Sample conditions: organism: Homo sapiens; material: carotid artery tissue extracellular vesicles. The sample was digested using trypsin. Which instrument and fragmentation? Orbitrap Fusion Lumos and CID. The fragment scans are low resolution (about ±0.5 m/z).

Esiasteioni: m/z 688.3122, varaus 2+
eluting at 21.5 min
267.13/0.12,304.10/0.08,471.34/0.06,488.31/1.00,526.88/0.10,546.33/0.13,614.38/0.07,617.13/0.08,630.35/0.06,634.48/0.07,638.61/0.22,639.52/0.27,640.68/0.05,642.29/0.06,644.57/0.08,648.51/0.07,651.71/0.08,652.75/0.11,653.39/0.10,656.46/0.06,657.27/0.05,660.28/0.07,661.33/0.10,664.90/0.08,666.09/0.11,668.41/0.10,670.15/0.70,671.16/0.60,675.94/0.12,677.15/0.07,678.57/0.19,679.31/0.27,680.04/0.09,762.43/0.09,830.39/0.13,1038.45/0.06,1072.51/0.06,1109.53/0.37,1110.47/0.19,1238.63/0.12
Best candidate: HEAM(diox)ITDLEER (0.85)
Error: +0.9 ppm
Explained intensity: 28%
From protein: Myosin-9 (MYH9, P35579)
Species: Homo sapiens
Precursor neutral mass: 1374.610 Da
Assignments:
- 304.10: y2 +ER
- 546.33: y4 +LE
- 661.33: y5 +D
- 762.43: y6 +T
- 1038.45: y8 +M(diox)I
- 1109.53: y9 +A
- 1238.63: y10 +E
- 267.13: b2 +HE
- 614.38: b5 +AM(diox)I
- 830.39: b7 +TD
- 1072.51: b9 +LE
- 679.31: prec-H2O^2
- 1110.47: y9 M+1